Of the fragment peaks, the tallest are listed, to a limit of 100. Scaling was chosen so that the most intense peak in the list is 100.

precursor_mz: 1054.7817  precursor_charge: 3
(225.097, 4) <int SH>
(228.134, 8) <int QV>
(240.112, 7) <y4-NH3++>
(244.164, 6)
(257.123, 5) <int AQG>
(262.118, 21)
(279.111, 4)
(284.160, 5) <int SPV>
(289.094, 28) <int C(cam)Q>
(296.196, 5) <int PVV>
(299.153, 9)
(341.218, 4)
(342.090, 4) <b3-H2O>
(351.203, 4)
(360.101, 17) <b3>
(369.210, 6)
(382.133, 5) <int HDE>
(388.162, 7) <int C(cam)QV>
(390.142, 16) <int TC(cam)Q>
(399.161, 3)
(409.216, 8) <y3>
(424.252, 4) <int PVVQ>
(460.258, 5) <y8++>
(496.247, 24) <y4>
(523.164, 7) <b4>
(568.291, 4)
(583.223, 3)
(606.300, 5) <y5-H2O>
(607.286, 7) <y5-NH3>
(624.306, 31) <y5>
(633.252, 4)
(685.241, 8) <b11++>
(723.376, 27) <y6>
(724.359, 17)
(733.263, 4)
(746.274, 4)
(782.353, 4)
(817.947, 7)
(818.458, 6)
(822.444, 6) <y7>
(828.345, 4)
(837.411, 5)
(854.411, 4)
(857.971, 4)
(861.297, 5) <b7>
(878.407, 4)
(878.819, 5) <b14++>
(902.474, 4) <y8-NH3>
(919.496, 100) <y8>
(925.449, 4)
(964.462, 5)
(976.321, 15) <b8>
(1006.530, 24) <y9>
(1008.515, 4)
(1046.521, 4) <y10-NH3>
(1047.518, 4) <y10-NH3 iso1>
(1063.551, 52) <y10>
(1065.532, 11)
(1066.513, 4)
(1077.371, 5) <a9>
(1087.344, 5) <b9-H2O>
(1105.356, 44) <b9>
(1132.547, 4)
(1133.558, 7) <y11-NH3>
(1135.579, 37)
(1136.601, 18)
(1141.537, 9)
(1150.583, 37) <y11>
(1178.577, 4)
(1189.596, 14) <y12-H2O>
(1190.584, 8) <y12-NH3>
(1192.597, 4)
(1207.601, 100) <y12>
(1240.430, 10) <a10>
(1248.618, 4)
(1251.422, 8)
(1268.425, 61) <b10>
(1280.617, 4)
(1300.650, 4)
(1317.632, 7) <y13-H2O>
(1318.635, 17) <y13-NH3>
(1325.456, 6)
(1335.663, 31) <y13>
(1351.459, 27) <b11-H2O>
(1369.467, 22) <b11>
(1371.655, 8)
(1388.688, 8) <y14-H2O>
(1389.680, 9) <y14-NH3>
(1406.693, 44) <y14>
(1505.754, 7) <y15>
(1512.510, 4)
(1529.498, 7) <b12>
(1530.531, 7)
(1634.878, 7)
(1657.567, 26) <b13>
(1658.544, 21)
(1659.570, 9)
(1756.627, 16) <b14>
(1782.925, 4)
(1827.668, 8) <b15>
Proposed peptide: S(fo)DEYNSHDEYTC(cam)QVAQGSGSPVVQSFSR (prob. 55%) / (fo)-SDEYNSHDEYTC(cam)QVAQGSGSPVVQSFSR (prob. 30%) / none of these (prob. 15%)
The doubt is over which residue is modified.
Measured neutral mass: 3161.323 Da

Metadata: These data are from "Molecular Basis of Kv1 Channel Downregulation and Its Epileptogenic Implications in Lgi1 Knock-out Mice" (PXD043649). Source organism: Mus musculus. Sample details: extract: anti-Kv1.2 immunoprecipitate (CHAPS-solubilised). Digestion of the proteins employed trypsin. Data were collected on Q Exactive.